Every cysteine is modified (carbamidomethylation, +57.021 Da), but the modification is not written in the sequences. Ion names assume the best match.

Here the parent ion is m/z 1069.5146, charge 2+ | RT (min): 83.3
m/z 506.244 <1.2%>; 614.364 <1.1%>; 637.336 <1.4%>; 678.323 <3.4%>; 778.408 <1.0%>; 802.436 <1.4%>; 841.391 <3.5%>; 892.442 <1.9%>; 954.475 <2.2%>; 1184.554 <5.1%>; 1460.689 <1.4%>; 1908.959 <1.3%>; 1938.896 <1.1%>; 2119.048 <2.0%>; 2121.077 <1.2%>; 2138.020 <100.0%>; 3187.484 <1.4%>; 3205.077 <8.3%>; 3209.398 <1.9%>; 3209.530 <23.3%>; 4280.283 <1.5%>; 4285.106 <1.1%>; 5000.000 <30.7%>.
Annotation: 892.442 y8, 1184.554 y10 +YE, 1460.689 y12 +YI, 1938.896 y15 +YWE, 678.323 b5, 841.391 b6 +Y, 954.475 b7 +I, 2138.020 parent
Interpretation: AKYWEYIYEDSMDLIAK
How sure: high, 90%
Modifications: none
Monoisotopic mass: 2137.0078 Da
Error: +3.2 ppm
Bond coverage: 5 of 16
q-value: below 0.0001
Precursor neutral mass: 2137.015 Da
Residues whose order the peaks leave open: A1-K2, Y3-E5, Y8-E9, D10-K17

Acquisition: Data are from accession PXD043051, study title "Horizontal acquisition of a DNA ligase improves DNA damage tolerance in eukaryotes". Species sampled: Adineta vaga. Sample conditions: material: whole animal soluble protein extract. Digestion: trypsin. Instrument: timsTOF Pro.